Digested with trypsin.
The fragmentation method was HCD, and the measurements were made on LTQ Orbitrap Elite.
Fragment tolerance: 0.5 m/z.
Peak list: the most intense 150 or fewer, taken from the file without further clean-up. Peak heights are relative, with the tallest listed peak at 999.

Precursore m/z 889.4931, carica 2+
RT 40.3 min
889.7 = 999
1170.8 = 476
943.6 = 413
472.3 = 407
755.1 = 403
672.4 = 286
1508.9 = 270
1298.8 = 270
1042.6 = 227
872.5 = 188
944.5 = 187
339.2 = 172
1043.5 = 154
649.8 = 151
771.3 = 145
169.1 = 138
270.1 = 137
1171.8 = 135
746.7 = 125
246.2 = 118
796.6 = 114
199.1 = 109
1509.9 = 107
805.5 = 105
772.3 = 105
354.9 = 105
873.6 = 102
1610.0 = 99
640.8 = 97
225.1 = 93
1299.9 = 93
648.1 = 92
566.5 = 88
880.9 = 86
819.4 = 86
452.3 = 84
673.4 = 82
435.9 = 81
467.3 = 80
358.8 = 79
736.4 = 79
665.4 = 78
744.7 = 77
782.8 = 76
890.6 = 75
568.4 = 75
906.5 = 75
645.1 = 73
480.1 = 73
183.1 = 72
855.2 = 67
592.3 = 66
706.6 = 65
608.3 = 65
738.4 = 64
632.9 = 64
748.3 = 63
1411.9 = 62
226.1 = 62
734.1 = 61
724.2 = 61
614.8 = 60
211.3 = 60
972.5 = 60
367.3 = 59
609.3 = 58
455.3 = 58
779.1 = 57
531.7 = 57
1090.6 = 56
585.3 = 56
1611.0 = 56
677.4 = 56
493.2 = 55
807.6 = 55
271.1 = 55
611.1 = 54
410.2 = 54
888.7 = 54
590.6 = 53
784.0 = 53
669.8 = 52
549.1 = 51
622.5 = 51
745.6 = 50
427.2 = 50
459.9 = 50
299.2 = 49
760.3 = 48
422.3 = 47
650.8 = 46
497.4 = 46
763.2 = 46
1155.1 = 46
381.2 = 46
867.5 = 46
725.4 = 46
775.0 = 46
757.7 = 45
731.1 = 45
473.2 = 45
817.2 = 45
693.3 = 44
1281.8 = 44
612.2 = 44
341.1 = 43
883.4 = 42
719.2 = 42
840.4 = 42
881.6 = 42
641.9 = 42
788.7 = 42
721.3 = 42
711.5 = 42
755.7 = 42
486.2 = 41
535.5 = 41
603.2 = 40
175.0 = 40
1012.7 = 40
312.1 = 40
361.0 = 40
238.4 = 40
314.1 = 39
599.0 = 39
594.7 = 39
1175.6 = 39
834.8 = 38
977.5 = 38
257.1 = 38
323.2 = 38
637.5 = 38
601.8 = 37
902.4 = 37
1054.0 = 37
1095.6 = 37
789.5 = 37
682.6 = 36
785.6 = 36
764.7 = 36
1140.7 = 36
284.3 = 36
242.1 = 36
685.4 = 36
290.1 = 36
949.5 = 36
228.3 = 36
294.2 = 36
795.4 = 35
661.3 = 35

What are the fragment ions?
- y1 +R, 175.0
- y2 +A, 246.2
- y4 +PE, 472.3
- y5 +I, 585.3
- y6 +S, 672.4
- y7 +V, 771.3
- y8 +T, 872.5
- y9 +A, 943.6
- y10 +V, 1042.6
- y11 +Q, 1170.8
- y12 +Q, 1298.8
- y12^2, 649.8
- y13 +I, 1411.9
- y13^2, 706.6
- y14 +P, 1508.9
- y14^2, 755.1
- y15 +T, 1610.0
- b2 +AP, 169.1
- b3 +T, 270.1
- b4 +P, 367.3
- b5 +I, 480.1
- b6 +Q, 608.3
- b7 +Q, 736.4
- b9 +VA, 906.5
- y2-H2O, 228.3
- y5-NH3, 568.4
- b12-H2O, 1175.6
- a3, 242.1
- a4, 339.2
- a5, 452.3
- y4+i, 473.2
- y6+i, 673.4
- y8+i, 873.6
- y9+i, 944.5
- y10+i, 1043.5
- y11+i, 1171.8
- y12+i, 1299.9
- y14+i, 1509.9
- y15+i, 1611.0

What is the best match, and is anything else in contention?
1. APTPIQQVATVSIPEAR (near certain)